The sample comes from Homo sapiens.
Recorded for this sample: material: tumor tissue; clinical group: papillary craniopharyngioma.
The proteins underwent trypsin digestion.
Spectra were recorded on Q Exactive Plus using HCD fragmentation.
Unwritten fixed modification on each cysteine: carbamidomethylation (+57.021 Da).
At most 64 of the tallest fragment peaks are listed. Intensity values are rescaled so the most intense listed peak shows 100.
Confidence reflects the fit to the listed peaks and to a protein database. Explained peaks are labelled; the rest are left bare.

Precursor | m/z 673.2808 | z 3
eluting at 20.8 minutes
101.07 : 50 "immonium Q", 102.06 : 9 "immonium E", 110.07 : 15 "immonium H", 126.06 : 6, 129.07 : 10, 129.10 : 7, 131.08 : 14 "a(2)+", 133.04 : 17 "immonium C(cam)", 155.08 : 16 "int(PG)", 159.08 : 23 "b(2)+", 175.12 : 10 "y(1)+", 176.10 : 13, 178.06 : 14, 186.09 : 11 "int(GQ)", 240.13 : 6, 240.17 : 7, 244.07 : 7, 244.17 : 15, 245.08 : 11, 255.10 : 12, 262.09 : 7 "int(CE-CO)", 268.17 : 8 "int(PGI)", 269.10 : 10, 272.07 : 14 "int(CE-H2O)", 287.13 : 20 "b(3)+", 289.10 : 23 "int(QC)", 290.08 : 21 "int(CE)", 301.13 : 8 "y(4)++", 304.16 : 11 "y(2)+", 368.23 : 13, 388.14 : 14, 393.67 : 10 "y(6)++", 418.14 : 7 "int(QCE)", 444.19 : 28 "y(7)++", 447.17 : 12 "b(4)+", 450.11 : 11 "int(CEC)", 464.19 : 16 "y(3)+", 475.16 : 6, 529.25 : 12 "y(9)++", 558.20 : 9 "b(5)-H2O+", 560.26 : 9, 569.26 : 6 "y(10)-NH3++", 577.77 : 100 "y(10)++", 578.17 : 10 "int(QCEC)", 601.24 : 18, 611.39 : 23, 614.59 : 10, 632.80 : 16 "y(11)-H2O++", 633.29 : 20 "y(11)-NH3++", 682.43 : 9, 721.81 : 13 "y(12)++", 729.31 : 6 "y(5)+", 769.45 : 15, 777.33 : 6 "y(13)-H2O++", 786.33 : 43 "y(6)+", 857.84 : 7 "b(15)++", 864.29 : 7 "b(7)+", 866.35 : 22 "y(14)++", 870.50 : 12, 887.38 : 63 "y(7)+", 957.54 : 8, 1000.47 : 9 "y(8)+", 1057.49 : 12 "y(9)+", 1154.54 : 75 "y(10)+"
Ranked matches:
1. TGQCECQPGITGQHCER (99%)
Elemental formula: C77H124N28O30S3; Theoretical neutral mass: 2016.8200 Da; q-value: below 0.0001; Species: Homo sapiens; Measured neutral mass: 2016.821 Da; Order not fixed by the main ion series: T1-G2, C6-Q7